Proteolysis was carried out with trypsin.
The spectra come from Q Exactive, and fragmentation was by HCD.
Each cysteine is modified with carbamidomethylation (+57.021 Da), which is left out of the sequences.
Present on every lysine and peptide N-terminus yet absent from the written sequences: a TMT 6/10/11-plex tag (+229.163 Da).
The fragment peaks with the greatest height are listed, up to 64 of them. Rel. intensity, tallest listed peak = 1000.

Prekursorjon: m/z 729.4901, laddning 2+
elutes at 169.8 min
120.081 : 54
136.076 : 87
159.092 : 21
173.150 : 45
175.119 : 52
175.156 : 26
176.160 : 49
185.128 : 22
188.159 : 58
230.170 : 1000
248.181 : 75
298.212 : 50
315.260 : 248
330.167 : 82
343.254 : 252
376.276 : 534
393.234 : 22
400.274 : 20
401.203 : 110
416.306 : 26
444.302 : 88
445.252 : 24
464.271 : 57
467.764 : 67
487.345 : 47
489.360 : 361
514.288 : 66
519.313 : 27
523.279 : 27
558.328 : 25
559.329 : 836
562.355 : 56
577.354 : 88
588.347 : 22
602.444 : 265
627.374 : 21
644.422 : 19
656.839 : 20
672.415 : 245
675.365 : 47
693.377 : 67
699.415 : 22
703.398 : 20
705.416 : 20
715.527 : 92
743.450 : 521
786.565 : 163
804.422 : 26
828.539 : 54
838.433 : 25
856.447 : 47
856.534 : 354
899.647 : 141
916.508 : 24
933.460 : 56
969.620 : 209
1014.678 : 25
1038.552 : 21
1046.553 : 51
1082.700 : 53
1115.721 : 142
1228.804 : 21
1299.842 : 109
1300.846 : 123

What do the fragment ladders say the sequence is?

The uncharged mass of the precursor at m/z 729.4901 (2+) is 1456.966 Da.

The y ladder begins at 19.018 (water plus a proton) and is read from the C-terminus:
y1 376.276: +357.258 = K(+229.16)
y2 489.360: +113.084 = L/I
y3 602.444: +113.084 = L/I
y4 715.527: +113.083 = L/I
y5 786.565: +71.038 = A
y6 899.647: +113.082 = L/I
y7 1014.678: +115.031 = D
y8 1115.721: +101.043 = T
From the final y ion to the full peptide (MH+): 342.25 = L/I with the terminal +229.16

b ladder (N-terminus first), start = proton (1.007):
b1 343.254: +342.247 = L/I with the terminal +229.16
b2 444.302: +101.048 = T
b3 559.329: +115.027 = D
b4 672.415: +113.086 = L/I
b5 743.450: +71.035 = A
b6 856.534: +113.084 = L/I
b7 969.620: +113.086 = L/I
b8 1082.700: +113.080 = L/I
Delta (MH+ - H2O - last b): 357.26 = K(+229.16)

ITDIAIIIK matches; calculated mass 1456.963 Da. The steps do not tell L from I, so the letters chosen there are not shown by the ladders.

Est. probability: 0.99
Peak annotations: 185.128 int IA, 230.170 whole tag, 298.212 int IAI, 315.260 a(1), 330.167 int TDI, 343.254 b(1), 376.276 y(1), 401.203 int TDIA, 416.306 a(2), 444.302 b(2), 489.360 y(2), 559.329 b(3), 602.444 y(3), 644.422 a(4), 672.415 b(4), 715.527 y(4), 743.450 b(5), 786.565 y(5), 828.539 a(6), 856.534 b(6), 899.647 y(6), 969.620 b(7), 1014.678 y(7), 1082.700 b(8), 1115.721 y(8)